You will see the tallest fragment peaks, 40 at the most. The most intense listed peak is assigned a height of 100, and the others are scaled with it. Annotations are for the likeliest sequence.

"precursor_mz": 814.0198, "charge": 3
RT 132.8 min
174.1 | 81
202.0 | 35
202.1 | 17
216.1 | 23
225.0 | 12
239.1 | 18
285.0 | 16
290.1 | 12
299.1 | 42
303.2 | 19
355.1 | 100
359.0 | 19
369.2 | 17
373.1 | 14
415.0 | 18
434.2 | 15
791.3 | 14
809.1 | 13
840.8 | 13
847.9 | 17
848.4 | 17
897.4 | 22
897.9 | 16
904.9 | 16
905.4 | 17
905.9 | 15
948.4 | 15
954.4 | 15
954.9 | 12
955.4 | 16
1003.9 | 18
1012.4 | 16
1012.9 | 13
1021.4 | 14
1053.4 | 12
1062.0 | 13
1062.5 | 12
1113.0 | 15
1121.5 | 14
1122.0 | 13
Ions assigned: -
Peptide: unknown
Observed mass: 2439.038 Da

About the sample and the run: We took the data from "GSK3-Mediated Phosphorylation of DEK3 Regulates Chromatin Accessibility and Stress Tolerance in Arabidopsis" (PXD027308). The material is from Arabidopsis thaliana. Proteins were subjected to digestion with trypsin. Instrument: Q Exactive; fragmentation: HCD. Fragment masses are of low resolution, good to about 0.5 m/z.